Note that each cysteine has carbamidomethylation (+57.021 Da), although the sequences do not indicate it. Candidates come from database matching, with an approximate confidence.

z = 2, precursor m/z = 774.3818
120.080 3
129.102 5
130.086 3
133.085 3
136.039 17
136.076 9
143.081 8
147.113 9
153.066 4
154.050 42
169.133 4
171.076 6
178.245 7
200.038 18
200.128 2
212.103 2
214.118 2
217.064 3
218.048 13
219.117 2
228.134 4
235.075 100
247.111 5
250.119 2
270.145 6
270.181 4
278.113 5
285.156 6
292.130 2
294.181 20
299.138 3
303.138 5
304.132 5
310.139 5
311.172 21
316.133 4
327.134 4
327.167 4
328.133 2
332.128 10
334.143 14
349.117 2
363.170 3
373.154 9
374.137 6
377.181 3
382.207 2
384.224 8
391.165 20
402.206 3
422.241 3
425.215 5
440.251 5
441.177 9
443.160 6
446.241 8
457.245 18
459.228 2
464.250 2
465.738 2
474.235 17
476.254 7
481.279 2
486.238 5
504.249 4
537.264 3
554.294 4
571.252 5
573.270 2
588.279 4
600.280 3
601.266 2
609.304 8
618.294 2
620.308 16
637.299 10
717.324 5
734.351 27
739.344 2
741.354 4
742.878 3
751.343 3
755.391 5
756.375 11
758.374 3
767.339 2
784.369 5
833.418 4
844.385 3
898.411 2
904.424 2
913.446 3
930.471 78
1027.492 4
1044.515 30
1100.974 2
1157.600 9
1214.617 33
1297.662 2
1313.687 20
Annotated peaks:
ion	m/z
y1 +K	147.113
y2 +F	294.181
y3 +Y	457.245
y4 +Y	620.308
y5 +N	734.351
y6 +V	833.418
y7 +P	930.471
y7++	465.738
y8 +N	1044.515
y9 +L	1157.600
y10 +G	1214.617
y11 +V	1313.687
b2 +SM(+15.99)	235.075
b3 +V	334.143
b4 +G	391.165
b5 +L	504.249
b6 +N	618.294
y1-H2O	129.102
y1-NH3	130.086
y5-NH3	717.324
y7-NH3	913.446
y8-NH3	1027.492
b2-CH4SO	171.076
b2-H2O	217.064
b3-CH4SO	270.145
b3-H2O	316.133
b4-CH4SO	327.167
b4-H2O	373.154
b5-CH4SO	440.251
b5-H2O	486.238
b6-CH4SO	554.294
b6-H2O	600.280
b6-NH3	601.266
a4	363.170
a5	476.254
internal NP	212.103
internal VN	214.118
internal M(+15.99)V-CO	219.117
internal LN	228.134
internal M(+15.99)V	247.111
internal NY-CO	250.119
internal VGL	270.181
internal NY	278.113
internal GLN	285.156
internal YY-CO	299.138
internal M(+15.99)VG	304.132
internal NPV	311.172
internal YY	327.134
internal VNY	377.181
internal GLNP	382.207
internal VGLN	384.224
internal NPVN	425.215
internal NYY	441.177
internal PVNY	474.235
internal PVNYY	637.299
internal PVNYYF	784.369
imm F	120.080
imm Y	136.076
Call: SM(+15.99)VGLNPVNYYFK
Est. probability: 0.99
Monoisotopic mass: 1546.7490 Da; Intensity explained: 72%; Bonds covered: 11 of 12; Neutral mass: 1546.749 Da

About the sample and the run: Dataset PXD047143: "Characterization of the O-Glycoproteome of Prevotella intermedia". Source organism: Prevotella intermedia ATCC 25611 = DSM 20706. Experimental condition: strain: ATCC 25611. Protein cleavage by trypsin. The experiment used Orbitrap Fusion Lumos as its mass spectrometer.